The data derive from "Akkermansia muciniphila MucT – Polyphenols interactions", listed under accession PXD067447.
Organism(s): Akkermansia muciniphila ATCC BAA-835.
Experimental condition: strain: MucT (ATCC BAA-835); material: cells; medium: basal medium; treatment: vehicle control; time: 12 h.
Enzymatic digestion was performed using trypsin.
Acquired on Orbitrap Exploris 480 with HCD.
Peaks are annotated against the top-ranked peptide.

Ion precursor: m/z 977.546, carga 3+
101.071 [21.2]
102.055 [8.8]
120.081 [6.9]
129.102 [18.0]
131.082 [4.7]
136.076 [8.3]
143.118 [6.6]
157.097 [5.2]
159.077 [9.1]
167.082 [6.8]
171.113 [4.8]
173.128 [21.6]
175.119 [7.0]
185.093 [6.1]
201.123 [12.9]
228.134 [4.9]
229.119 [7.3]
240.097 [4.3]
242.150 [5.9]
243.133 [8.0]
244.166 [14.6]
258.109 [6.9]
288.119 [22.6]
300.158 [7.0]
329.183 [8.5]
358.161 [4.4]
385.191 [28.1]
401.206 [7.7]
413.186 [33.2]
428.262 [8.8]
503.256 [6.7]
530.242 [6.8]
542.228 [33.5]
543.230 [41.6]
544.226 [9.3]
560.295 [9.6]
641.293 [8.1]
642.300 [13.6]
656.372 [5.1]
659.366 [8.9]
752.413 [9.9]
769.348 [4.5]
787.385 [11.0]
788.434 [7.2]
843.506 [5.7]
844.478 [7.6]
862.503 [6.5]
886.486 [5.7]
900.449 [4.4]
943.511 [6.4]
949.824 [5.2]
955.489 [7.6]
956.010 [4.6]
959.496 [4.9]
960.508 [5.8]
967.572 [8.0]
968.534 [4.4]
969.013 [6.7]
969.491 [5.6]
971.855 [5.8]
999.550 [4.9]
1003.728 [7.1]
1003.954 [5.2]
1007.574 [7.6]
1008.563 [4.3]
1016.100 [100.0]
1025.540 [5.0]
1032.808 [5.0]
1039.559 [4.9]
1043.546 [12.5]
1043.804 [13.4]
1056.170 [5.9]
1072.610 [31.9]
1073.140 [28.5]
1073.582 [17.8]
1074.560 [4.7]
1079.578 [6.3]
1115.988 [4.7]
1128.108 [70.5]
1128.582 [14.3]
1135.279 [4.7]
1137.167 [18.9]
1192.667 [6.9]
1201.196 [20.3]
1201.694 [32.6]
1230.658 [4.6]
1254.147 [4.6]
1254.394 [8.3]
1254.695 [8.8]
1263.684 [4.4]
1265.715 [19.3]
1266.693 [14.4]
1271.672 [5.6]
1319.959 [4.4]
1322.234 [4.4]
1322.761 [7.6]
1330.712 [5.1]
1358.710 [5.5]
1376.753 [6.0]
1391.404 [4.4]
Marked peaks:
y1 +R	175.12
y14²⁺	862.50
y16²⁺ +PL	967.57
y17²⁺ +P	1016.10
y19²⁺ +EL	1137.17
y20²⁺ +Q	1201.20
y21²⁺ +E	1265.72
b2 +SA	159.08
b3 +E	288.12
b4 +L	401.21
b5 +E	530.24
y20-NH3²⁺	1192.67
a2	131.08
imm Q	101.07
imm E	102.06
imm F	120.08
y20²⁺ isotope	1201.69
Likeliest peptide: SAELEQELPPLHFRLPELKQLLSSR
How sure: strong
Could also be: nothing close
Mods: none
Chemical formula: C132H216N36O39
Theoretical neutral mass: 2929.6025 Da
Share of listed intensity explained: 27%
Protein match: Lipoprotein (Amuc_0081, B2ULD7)
Position in protein: 168-192